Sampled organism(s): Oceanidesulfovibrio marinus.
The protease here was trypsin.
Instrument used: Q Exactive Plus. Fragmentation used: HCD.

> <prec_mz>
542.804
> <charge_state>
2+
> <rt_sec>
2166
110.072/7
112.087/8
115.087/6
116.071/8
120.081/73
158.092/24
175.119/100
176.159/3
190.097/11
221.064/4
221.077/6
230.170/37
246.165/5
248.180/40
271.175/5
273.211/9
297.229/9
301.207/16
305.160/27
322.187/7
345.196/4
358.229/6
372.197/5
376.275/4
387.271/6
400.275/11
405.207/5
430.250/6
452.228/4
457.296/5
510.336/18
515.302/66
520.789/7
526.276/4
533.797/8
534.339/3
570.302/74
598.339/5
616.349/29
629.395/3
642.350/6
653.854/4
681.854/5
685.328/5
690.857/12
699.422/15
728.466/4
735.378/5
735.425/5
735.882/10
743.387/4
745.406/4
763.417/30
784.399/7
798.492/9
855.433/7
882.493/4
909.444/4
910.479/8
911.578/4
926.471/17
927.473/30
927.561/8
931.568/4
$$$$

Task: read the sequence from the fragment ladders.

Neutral mass 1083.593 Da (precursor m/z 542.804, 2+).

y ions: C-terminus first, starting mass water plus a proton (19.018):
y1 175.119: +156.101 = R
y2 322.187: +147.068 = F
y4 570.302: +248.115 = a gap, perhaps F + T
y5 685.328: +115.026 = D
y6 784.399: +99.071 = V
The last y ion falls 300.20 short of MH+, which corresponds to A with the terminal +229.16

b ions: N-terminus first, starting mass one proton (1.007):
b1 301.207: +300.200 = A with the terminal +229.16
b2 400.275: +99.068 = V
b3 515.302: +115.027 = D
b4 616.349: +101.047 = T
b5 763.417: +147.068 = F
b6 910.479: +147.062 = F
Beyond the last b ion, up to the whole peptide (MH+, less water): 156.11 = R

This spectrum was matched to [+229.1629]-AVDTFFR, which has a computed mass of 1083.592 Da.

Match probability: 0.99
Matched peaks:
112.087 → immonium R-NH3
120.081 → immonium F
158.092 → y1-NH3
175.119 → y1
230.170 → whole tag
273.211 → a1
301.207 → b1
305.160 → y2-NH3
322.187 → y2
400.275 → b2
452.228 → y3-NH3
515.302 → b3
533.797 → prec-H2O²⁺
570.302 → y4
598.339 → b4-H2O
616.349 → b4
685.328 → y5
735.425 → a5
745.406 → b5-H2O
763.417 → b5
784.399 → y6
882.493 → a6
910.479 → b6